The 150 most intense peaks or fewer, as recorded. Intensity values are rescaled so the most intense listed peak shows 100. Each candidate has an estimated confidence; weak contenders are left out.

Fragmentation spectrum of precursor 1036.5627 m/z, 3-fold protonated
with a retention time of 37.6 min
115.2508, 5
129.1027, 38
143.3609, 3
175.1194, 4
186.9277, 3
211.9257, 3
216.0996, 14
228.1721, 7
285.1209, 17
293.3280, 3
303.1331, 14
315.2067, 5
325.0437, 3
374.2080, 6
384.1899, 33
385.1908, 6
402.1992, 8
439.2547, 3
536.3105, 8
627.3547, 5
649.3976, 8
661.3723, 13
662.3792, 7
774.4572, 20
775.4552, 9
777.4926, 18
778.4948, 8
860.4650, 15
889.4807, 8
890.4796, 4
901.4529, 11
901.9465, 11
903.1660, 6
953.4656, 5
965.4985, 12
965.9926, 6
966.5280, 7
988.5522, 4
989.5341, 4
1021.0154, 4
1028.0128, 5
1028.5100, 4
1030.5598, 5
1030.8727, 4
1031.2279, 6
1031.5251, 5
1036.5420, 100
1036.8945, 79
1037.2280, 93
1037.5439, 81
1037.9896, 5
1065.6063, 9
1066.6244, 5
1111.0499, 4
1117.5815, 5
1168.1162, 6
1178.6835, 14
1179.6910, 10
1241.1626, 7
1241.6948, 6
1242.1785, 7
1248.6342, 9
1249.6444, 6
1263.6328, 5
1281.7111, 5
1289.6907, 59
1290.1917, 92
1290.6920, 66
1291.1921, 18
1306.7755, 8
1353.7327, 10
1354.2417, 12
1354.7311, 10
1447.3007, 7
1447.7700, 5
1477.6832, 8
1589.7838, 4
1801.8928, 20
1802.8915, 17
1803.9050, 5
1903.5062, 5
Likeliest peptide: SQSVKPPELVIKPVQNDMEVDIPEFLR
Confidence: 99%
Not ruled out: -
Calculated mass: 3106.6373 Da
Bond coverage: 17 of 26
From protein: Cell division protein FtsZ (ftsZ, A0A8S0WHS3)
Taxon: Acididesulfobacillus acetoxydans
Stretches of unproven order: S1-Q2, P7-L9, P13-Q15, N16-D17, P23-L26
Identified fragments:
175.1194 → y1
216.0996 → b2
228.1721 → int(VK)
285.1209 → b3-H2O
303.1331 → b3
315.2067 → int(SVK)
374.2080 → a4
384.1899 → b4-H2O
385.1908 → b4-H2O isotope
402.1992 → b4
439.2547 → int(PELV)
536.3105 → int(PPELV)
627.3547 → b6
649.3976 → int(PPELVI)
661.3723 → y5
662.3792 → y5 isotope
774.4572 → y6
775.4552 → y6 isotope
889.4807 → y7
890.4796 → y7 isotope
901.4529 → y15++
901.9465 → y15++ isotope
965.4985 → y16++
965.9926 → y16++ isotope
966.5280 → b9
988.5522 → y8
1030.5598 → parent-H2O+++
1030.8727 → parent-NH3+++
1065.6063 → b10
1117.5815 → y9
1178.6835 → b11
1179.6910 → b11 isotope
1241.1626 → y21++
1248.6342 → y10
1249.6444 → y10 isotope
1289.6907 → y22++
1290.1917 → y22++ isotope
1290.6920 → y22++ 2nd isotope
1291.1921 → y22++ 3rd isotope
1306.7755 → b12
1353.7327 → y23++
1354.2417 → y23++ isotope
1477.6832 → y12
1801.8928 → y15
1802.8915 → y15 isotope
1803.9050 → y15 2nd isotope

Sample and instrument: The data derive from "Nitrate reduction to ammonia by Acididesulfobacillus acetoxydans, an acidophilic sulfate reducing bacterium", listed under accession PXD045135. The analysed material came from Acididesulfobacillus acetoxydans. The sample was digested using trypsin. Spectra were acquired by HCD fragmentation; the instrument was Orbitrap Exploris 480.